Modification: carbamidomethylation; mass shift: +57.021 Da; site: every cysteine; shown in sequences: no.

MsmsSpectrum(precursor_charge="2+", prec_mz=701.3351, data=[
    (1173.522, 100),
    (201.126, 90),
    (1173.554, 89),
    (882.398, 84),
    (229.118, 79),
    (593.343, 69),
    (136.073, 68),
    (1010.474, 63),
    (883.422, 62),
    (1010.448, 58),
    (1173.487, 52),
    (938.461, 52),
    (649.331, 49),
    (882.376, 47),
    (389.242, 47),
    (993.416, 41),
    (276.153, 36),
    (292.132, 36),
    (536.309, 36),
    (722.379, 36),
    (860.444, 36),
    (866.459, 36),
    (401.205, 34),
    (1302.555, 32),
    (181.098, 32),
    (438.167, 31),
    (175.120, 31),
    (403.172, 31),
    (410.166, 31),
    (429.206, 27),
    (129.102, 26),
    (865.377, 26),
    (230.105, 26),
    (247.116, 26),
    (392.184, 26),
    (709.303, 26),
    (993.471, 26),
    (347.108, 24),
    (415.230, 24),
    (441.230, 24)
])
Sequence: VEYKCEGFLEK
Confidence: very high
Alternative assignments: nothing close
Mods: only the fixed ones | Monoisotopic mass: 1400.6646 Da | Mass error: -6.4 ppm | Cleavages seen: 7 of 10 | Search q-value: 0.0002 | Organism: Homo sapiens | Observed mass: 1400.656 Da | Order taken from the database: V1-E2, E6-G7, E10-K11
Annotated peaks: 276.153 y2 | 389.242 y3 | 536.309 y4 | 722.379 y6 | 882.398 y7 | 1173.554 y9 | 229.118 b2 | 392.184 b3 | 129.102 y1-H2O | 865.377 y7-NH3 | 993.471 y8-NH3 | 201.126 a2 | 136.073 imm. Y

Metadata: Material from Homo sapiens was analysed. The protein sample was treated with trypsin for digestion. Acquisition was done on TripleTOF 5600.